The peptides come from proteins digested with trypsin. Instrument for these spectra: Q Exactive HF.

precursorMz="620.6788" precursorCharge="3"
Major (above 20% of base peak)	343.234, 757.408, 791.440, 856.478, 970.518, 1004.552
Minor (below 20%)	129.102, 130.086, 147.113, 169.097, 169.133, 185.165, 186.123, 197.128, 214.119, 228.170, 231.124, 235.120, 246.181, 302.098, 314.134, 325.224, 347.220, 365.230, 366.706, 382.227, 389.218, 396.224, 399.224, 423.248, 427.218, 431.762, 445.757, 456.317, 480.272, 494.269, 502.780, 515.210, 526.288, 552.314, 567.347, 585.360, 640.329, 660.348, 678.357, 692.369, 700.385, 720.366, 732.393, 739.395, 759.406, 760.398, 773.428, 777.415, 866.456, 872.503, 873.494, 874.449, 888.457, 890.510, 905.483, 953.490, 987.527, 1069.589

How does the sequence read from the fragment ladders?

The precursor ion at m/z 620.6788 carries charge 3+, so its neutral mass is 1859.015 Da.

The y-ion series, read from the C-terminus, with a start of 19.018 (water plus a proton):
y1 147.113: +128.095 = K
y2 246.181: +99.068 = V
y3 343.234: +97.053 = P
y4 456.317: +113.083 = L/I
y5 585.360: +129.043 = E
y6 700.385: +115.025 = D
y7 757.408: +57.023 = G
y8 856.478: +99.070 = V
y9 970.518: +114.040 = N
y10 1069.589: +99.071 = V
Mass difference, last y ion to MH+: 790.43 = a gap that this step does not resolve

b ions in order from the N-terminus, measured from a proton (1.007):
b2 228.170: +227.163 = possibly K + V (order not shown)
b3 365.230: +137.060 = H
b ion 678.357: +313.127 = a gap that this step does not resolve
b ion 791.440: +113.083 = L/I
b ion 890.510: +99.070 = V
b ion 1004.552: +114.042 = N

Reading, N- to C-terminus: <gap 227.163>H<gap 313.127>LVNVGDELPVK (unresolved stretches are given as masses). L = Leu or Ile.

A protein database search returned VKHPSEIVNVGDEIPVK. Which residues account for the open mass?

227.163 = VK (calculated 227.163)
313.127 = PSE (calculated 313.127)
The whole peptide comes to 1859.015 Da, against 1859.015 measured.

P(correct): 0.99
Annotation:
* 129.10 = y1-H2O
* 130.09 = y1-NH3
* 147.11 = y1
* 169.13 = int(PV-CO)
* 186.12 = int(VN-CO)
* 197.13 = int(PV)
* 214.12 = int(VN)
* 228.17 = b2
* 235.12 = int(HP)
* 246.18 = y2
* 302.10 = int(GDE)
* 314.13 = int(PSE)
* 325.22 = y3-H2O
* 343.23 = y3
* 347.22 = b3-H2O
* 365.23 = b3
* 396.22 = b7^2
* 427.22 = int(PSEI)
* 445.76 = b8^2
* 456.32 = y4
* 494.27 = b9-NH3^2
* 502.78 = b9^2
* 526.29 = y10-H2O^2
* 552.31 = b10^2
* 567.35 = y5-H2O
* 585.36 = y5
* 640.33 = int(PSEIVN)
* 660.35 = b6-H2O
* 678.36 = b6
* 700.39 = y6
* 739.40 = y7-H2O
* 757.41 = y7
* 759.41 = b14^2
* 773.43 = b7-H2O
* 791.44 = b7
* 856.48 = y8
* 872.50 = b8-H2O
* 890.51 = b8
* 953.49 = y9-NH3
* 970.52 = y9
* 987.53 = b9-NH3
* 1004.55 = b9
* 1069.59 = y10